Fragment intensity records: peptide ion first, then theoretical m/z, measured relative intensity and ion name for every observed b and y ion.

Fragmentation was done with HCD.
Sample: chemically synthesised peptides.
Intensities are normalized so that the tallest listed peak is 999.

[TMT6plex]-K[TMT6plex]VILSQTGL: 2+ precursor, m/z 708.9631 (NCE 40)
<peaks>
132.102=113 <y1>
189.123=258 <y2>
290.171=129 <y3>
456.836=999 <b4 2+>
500.352=757 <b5 2+>
564.381=741 <b6 2+>
587.428=483 <b1>
614.905=193 <b7 2+>
643.416=129 <b8 2+>
686.497=403 <b2>
799.581=387 <b3>
912.665=258 <b4>
999.697=177 <b5>
1127.755=81 <b6>
</peaks>

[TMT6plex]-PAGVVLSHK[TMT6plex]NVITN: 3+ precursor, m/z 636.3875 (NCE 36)
<peaks>
133.061=205 <y1>
234.108=205 <y2>
455.282=282 <b3>
495.800=154 <b8 2+>
527.814=51 <y7 2+>
554.350=897 <b4>
627.872=51 <y9 2+>
653.418=999 <b5>
674.429=231 <b9 2+>
731.451=231 <b10 2+>
766.502=410 <b6>
780.985=205 <b11 2+>
837.527=103 <b12 2+>
853.534=333 <b7>
917.562=103 <y6>
1054.621=51 <y7>
1141.653=26 <y8>
</peaks>

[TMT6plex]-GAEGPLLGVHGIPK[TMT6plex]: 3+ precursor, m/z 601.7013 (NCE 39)
<peaks>
287.192=10 <b1>
358.229=30 <b2>
376.276=100 <y1>
390.750=130 <y5 2+>
473.328=999 <y2>
487.271=70 <b3>
544.293=200 <b4>
580.835=100 <b10 2+>
586.413=50 <y3>
609.346=130 <b11 2+>
641.346=20 <b5>
643.434=190 <y4>
665.888=20 <b12 2+>
754.430=200 <b6>
780.493=60 <y5>
867.514=60 <b7>
924.535=190 <b8>
936.583=10 <y7>
1023.604=90 <b9>
</peaks>

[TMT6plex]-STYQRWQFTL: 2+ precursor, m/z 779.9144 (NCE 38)
<peaks>
132.102=108 <y1>
233.150=540 <y2>
317.202=567 <b1>
418.250=621 <b2>
433.240=999 <b5 2+>
526.280=270 <b6 2+>
581.313=945 <b3>
590.309=810 <b7 2+>
663.843=459 <b8 2+>
694.356=81 <y5>
709.372=675 <b4>
850.457=216 <y6>
865.473=135 <b5>
978.516=162 <y7>
1051.552=162 <b6>
1179.611=108 <b7>
1242.627=378 <y9>
</peaks>

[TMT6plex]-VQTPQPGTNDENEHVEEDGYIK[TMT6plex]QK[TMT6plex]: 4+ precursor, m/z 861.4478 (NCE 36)
<peaks>
329.239=121 <b1>
376.276=232 <y1>
431.300=71 <y3 2+>
457.297=272 <b2>
487.842=50 <y4 2+>
504.334=182 <y2>
558.345=706 <b3>
597.884=596 <y6 2+>
602.005=242 <y11 3+>
655.398=161 <b4>
683.034=61 <y13 3+>
719.919=262 <y8 2+>
726.048=71 <y14 3+>
783.456=979 <b5>
784.440=999 <y9 2+>
802.404=91 <y16 3+>
833.974=646 <y10 2+>
836.087=40 <y17 3+>
887.445=424 <y19 3+>
888.921=172 <b14 2+>
902.504=363 <y11 2+>
937.530=61 <b7>
938.455=61 <b15 2+>
962.482=61 <y21 3+>
967.025=121 <y12 2+>
1024.047=141 <y13 2+>
1038.578=111 <b8>
1088.568=81 <y14 2+>
1125.011=71 <b18 2+>
1146.081=91 <y15 2+>
1152.621=91 <b9>
1194.761=101 <y6>
1203.103=91 <y16 2+>
1267.648=131 <b10>
1282.137=71 <y18 2+>
1330.664=172 <y19 2+>
1396.691=50 <b11>
1639.776=81 <b13>
</peaks>

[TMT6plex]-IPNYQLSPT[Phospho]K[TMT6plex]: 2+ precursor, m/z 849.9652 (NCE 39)
<peaks>
343.254=999 <b1>
376.276=450 <y1>
554.350=100 <b3>
717.413=120 <b4>
845.472=150 <b5>
958.556=80 <b6>
1045.588=80 <b7>
</peaks>

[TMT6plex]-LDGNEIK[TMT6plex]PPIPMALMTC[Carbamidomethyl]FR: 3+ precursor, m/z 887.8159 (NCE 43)
<peaks>
175.119=300 <y1>
322.187=80 <y2>
343.254=300 <b1>
458.281=589 <b2>
482.218=70 <y3>
515.303=100 <b3>
583.266=110 <y4>
614.869=859 <b7 2+>
629.346=380 <b4>
663.395=270 <b8 2+>
714.306=100 <y5>
717.359=60 <y12 2+>
758.388=999 <b5>
768.464=330 <b10 2+>
827.390=100 <y6>
871.472=470 <b6>
895.988=50 <y13 2+>
898.427=130 <y7>
918.029=60 <b13 2+>
1029.468=110 <y8>
1126.521=859 <y9>
1228.730=90 <b7>
1239.605=60 <y10>
1336.657=230 <y11>
1433.710=689 <y12>
</peaks>

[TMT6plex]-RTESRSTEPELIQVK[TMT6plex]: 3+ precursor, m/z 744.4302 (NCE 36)
<peaks>
376.276=999 <y1>
386.271=110 <b1>
430.251=80 <b5 2+>
475.344=260 <y2>
524.291=80 <b7 2+>
528.337=40 <y7 2+>
588.812=649 <b8 2+>
603.403=400 <y3>
616.362=190 <b3>
701.860=380 <b10 2+>
758.402=120 <b11 2+>
808.464=210 <y12 2+>
829.571=120 <y5>
878.973=120 <b13 2+>
923.510=140 <y14 2+>
928.507=70 <b14 2+>
1055.666=250 <y7>
</peaks>

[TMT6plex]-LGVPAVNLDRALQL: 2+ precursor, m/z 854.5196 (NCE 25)
<peaks>
260.160=40 <y2>
343.254=220 <b1>
373.245=10 <y3>
400.276=130 <b2>
499.344=999 <b3>
600.383=220 <y5>
605.351=20 <y11 2+>
632.882=70 <b10 2+>
667.434=30 <b5>
668.401=30 <b11 2+>
724.943=90 <b12 2+>
766.502=50 <b6>
788.972=240 <b13 2+>
828.494=10 <y7>
942.537=30 <y8>
993.629=10 <b8>
1041.605=10 <y9>
1108.656=90 <b9>
1209.695=370 <y11>
1308.763=10 <y12>
1365.785=60 <y13>
</peaks>

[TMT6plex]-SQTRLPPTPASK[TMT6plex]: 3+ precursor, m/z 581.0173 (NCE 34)
<peaks>
316.202=500 <y4 2+>
351.708=874 <b4 2+>
376.276=250 <y1>
408.250=250 <b5 2+>
456.777=250 <b6 2+>
463.308=250 <y2>
463.779=624 <y7 2+>
534.345=250 <y3>
555.827=500 <b8 2+>
631.398=999 <y4>
732.445=125 <y5>
829.498=250 <y6>
926.551=250 <y7>
</peaks>

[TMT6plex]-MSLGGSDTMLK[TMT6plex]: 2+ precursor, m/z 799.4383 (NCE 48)
<peaks>
361.211=999 <b1>
376.276=699 <y1>
448.243=939 <b2>
489.360=290 <y2>
561.327=240 <b3>
618.348=200 <b4>
620.400=110 <y3>
675.370=130 <b5>
721.448=120 <y4>
762.402=60 <b6>
836.475=20 <y5>
877.429=430 <b7>
923.507=20 <y6>
978.476=120 <b8>
1037.550=30 <y8>
1109.517=20 <b9>
</peaks>

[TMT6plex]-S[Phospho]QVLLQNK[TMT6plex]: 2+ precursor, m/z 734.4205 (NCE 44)
<peaks>
376.276=999 <y1>
397.169=350 <b1>
490.319=899 <y2>
525.227=40 <b2>
618.377=619 <y3>
624.296=180 <b3>
731.461=480 <y4>
737.380=80 <b4>
844.545=220 <y5>
943.614=60 <y6>
</peaks>

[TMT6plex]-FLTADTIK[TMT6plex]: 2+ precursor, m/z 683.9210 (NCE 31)
<peaks>
376.276=559 <y1>
377.239=619 <b1>
489.360=120 <y2>
490.323=509 <b2>
590.407=999 <y3>
591.370=330 <b3>
662.407=290 <b4>
705.434=280 <y4>
776.472=340 <y5>
777.434=949 <b5>
877.519=579 <y6>
878.482=240 <b6>
990.603=470 <y7>
991.566=270 <b7>
</peaks>

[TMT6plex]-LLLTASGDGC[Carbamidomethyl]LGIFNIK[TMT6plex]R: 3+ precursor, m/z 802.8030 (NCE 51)
<peaks>
175.119=240 <y1>
343.254=999 <b1>
456.338=619 <b2>
532.377=30 <y2>
569.422=280 <b3>
645.461=10 <y3>
670.470=130 <b4>
741.507=50 <b5>
759.504=10 <y4>
828.539=20 <b6>
906.572=10 <y5>
1000.588=20 <b8>
1057.609=20 <b9>
1076.678=10 <y7>
</peaks>